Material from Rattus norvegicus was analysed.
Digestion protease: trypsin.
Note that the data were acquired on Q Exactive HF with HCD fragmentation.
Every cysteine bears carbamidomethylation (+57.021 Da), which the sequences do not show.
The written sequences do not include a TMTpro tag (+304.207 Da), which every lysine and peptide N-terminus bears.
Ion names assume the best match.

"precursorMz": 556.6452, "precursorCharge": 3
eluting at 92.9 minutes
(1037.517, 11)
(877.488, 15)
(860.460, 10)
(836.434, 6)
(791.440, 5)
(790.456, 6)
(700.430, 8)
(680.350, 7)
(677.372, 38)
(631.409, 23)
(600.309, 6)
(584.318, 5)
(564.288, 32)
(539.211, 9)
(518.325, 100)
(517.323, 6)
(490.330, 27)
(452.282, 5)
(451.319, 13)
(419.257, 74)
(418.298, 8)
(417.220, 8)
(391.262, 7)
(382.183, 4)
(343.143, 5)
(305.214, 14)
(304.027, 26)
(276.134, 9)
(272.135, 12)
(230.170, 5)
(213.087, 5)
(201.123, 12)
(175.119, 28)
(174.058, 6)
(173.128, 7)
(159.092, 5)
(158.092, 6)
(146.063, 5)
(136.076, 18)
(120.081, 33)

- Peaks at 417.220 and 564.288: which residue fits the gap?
  A residue mass of 147.068, that of phenylalanine (F), matches the observed gap of 147.068.

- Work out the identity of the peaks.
  y1	175.119
y3	417.220
y4	564.288
y5	677.372
y6	790.456
y7	877.488
y8	1037.517
b1	419.257
b2	518.325
b3	631.409
b4	791.440
y1-NH3	158.092
y2-NH3	272.135
b5-H2O	860.460
a1	391.262
a2	490.330
internal-SI-CO	173.128
internal-SI	201.123
internal-FQ	276.134
imm F	120.081
intact tag	305.214

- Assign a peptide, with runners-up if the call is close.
  NVICSIIFQNR
Reliability: 99%
Alternative assignments: none in contention

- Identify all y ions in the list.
  y1, y3, y4, y5, y6, y7 and y8.

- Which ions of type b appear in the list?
  b1, b2, b3 and b4.